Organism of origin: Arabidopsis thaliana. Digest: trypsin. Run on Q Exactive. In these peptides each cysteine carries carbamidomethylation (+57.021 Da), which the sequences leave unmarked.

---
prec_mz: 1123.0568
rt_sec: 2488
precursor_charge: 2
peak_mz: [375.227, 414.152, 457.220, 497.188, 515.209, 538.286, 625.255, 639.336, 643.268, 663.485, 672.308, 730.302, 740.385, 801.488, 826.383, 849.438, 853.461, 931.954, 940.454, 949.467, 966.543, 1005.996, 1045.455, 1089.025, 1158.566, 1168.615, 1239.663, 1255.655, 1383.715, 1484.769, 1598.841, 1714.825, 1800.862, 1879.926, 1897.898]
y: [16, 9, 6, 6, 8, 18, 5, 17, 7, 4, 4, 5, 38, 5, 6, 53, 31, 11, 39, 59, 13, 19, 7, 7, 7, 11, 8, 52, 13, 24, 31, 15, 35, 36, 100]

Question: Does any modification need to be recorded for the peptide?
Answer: Yes. Modification entry: oxidation on W11.

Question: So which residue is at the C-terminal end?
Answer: Lysine (K).

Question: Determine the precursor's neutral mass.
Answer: The m/z less the proton mass (1.00728), all multiplied by 2, is 2244.099 Da.

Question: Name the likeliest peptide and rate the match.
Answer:
* FSLPSDNTQSW(+15.99)LLTTYLDK, high, 90%

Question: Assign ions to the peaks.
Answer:
| m/z | ion |
|---|---|
| 375.23 | y3 |
| 515.21 | internal PSDNT |
| 538.29 | y4 |
| 639.34 | y5 |
| 643.27 | internal PSDNTQ |
| 740.39 | y6 |
| 853.46 | y7 |
| 940.45 | y16-18(2+) |
| 949.47 | y16(2+) |
| 966.54 | y8 |
| 1006.00 | y17(2+) |
| 1168.62 | y9 |
| 1255.66 | y10 |
| 1383.72 | y11 |
| 1484.77 | y12 |
| 1800.86 | y15 |
| 1879.93 | y16-18 |
| 1897.90 | y16 |

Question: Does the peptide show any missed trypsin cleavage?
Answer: None were missed.